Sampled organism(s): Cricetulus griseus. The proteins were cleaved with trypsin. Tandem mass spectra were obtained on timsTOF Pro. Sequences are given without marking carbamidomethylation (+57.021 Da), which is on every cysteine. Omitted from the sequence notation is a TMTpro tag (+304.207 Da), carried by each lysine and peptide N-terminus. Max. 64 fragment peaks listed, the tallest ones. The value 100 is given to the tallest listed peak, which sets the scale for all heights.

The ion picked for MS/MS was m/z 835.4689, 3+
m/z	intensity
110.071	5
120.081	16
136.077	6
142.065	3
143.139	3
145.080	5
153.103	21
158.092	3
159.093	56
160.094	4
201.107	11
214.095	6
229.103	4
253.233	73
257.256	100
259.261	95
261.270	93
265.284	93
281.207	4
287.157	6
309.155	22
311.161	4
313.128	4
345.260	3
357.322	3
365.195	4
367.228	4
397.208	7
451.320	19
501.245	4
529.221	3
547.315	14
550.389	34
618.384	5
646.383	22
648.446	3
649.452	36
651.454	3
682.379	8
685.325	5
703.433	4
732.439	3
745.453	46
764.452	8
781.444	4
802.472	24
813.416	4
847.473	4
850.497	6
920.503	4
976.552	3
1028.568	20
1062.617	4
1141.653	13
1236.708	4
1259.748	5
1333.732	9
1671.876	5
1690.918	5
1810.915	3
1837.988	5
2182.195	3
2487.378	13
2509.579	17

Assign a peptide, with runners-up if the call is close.
NQVVGPELPMNWWVVK - very strong, 99%

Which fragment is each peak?
451.32  y1
550.39  y2
649.45  y3
682.38  y8²⁺
547.32  b2
646.38  b3
745.45  b4
802.47  b5
1028.57  b7
1141.65  b8
618.38  a3
397.21  int GPEL
529.22  int PMNW
159.09  immonium W

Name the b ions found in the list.
b2, b3, b4, b5, b7 and b8.